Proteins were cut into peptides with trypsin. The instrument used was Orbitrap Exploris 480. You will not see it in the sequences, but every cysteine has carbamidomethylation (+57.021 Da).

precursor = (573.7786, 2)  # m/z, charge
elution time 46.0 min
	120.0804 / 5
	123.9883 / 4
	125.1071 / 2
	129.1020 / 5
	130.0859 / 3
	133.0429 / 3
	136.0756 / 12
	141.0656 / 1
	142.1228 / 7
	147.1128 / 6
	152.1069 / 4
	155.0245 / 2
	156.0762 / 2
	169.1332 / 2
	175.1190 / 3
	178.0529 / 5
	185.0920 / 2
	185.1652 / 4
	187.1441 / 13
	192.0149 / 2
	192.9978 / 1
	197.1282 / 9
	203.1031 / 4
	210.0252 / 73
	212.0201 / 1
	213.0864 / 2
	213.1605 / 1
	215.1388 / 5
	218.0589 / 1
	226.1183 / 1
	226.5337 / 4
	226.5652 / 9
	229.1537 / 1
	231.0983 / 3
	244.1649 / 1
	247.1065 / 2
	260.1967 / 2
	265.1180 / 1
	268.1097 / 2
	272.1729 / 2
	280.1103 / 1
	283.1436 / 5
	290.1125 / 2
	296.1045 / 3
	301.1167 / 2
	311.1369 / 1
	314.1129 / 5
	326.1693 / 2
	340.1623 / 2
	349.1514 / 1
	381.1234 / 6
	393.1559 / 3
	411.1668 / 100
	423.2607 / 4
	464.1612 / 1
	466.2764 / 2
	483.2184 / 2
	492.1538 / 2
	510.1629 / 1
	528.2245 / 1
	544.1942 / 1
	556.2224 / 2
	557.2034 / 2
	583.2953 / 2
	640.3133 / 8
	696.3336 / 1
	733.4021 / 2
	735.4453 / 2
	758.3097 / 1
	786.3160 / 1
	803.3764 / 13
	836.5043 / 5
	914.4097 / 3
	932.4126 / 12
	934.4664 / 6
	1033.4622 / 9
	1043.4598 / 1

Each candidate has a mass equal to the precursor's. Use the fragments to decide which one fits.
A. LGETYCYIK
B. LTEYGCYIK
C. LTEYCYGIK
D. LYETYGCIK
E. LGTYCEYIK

The peptide is LTEYGCYIK (B). Matched b and y fragment ions: 5 for A, 9 for B, 7 for C, 4 for D and 4 for E.

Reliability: very high, 99%
Assigned peaks: 129.1020: y(1)-18 | 130.0859: y(1)-17 | 133.0429: immonium C(cam) | 136.0756: immonium Y | 147.1128: y(1) | 187.1441: a(2) | 197.1282: b(2)-18 | 215.1388: b(2) | 260.1967: y(2) | 326.1693: b(3)-18 | 381.1234: int(YGC) | 423.2607: y(3) | 510.1629: int(EYGC) | 583.2953: y(4) | 640.3133: y(5) | 803.3764: y(6) | 914.4097: y(7)-18 | 932.4126: y(7) | 1033.4622: y(8)